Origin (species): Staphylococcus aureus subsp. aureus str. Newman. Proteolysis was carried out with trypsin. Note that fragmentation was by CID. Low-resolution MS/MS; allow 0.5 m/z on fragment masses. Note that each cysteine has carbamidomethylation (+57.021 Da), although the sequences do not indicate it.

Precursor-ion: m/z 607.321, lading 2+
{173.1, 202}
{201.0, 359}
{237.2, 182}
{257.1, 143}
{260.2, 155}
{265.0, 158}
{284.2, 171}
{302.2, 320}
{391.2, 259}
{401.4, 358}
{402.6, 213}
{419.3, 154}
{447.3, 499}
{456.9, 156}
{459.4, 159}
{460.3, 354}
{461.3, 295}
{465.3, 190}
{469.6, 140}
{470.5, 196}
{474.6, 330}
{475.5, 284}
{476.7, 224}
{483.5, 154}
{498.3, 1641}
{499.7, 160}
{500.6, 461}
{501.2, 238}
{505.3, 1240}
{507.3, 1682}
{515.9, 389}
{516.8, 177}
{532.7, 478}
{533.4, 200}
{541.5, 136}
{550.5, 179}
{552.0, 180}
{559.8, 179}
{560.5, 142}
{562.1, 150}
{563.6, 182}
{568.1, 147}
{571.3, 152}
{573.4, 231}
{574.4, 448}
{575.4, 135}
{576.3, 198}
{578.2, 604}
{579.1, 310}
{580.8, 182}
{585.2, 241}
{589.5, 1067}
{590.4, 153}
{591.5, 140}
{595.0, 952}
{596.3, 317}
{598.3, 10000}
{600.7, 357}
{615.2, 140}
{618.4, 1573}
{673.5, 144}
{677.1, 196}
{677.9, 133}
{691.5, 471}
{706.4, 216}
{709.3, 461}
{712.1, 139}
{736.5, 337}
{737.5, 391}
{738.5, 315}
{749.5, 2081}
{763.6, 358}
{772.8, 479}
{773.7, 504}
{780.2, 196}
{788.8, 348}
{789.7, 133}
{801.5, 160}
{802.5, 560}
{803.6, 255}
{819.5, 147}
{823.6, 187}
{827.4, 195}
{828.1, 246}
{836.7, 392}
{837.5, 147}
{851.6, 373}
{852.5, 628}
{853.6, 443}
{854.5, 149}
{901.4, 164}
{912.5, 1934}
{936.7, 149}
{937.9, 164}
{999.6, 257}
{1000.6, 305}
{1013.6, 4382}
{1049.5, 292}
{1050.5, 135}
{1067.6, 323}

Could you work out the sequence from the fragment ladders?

Since the precursor at m/z 607.321 has charge 2+, its neutral mass is 1212.627 Da.

y-ion series, C-terminus onward, starting at 19.018 (water plus a proton):
y? 391.2: +372.2 = possibly W + W
y? 505.3: +114.1 = N
y? 618.4: +113.1 = L/I
y? 749.5: +131.1 = M
y? 912.5: +163.0 = Y
y? 1013.6: +101.1 = T
Subtracting the last y ion from MH+: 200.0 = a gap, perhaps A + E, or L/I + S, or T + V

Series: b; read from: N-terminus; start: a proton (1.007):
b? 302.2: +301.2 = a gap, perhaps D + W
b? 596.3: +294.1 = a gap, perhaps F + F, or F + M(+15.99), or M + Y, or M(+15.99) + M(+15.99)
b? 1067.6: +471.3 = a gap that this step does not resolve
From the final b ion to the whole peptide (MH+ minus water): 128.0 = K/Q

The complement of y 391.2 lies 244.2 from b 1067.6: a gap, perhaps D + E, or F + P, or L/I + M, or M(+15.99) + P

So far the sequence reads (200.0 Da)TYMLN(244.2 Da)(K/Q), with masses in place of the unread parts. L = Leu or Ile.

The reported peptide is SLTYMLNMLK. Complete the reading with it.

200.0 Da is SL, whose residues add up to 200.116.
244.2 Da is ML, whose residues add up to 244.125.
Peptide mass: 1212.625 Da (calculated).

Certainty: very strong, 99%
Labelled peaks:
b(3): 302.2
y(3): 391.2
b(4)-18: 447.3
y(8)-18^2+: 498.3
y(4): 505.3
y(8)^2+: 507.3
b(5): 596.3
precursor-18^2+: 598.3
y(5): 618.4
y(6): 749.5
y(7): 912.5
y(8): 1013.6
b(9)-18: 1049.5
b(9): 1067.6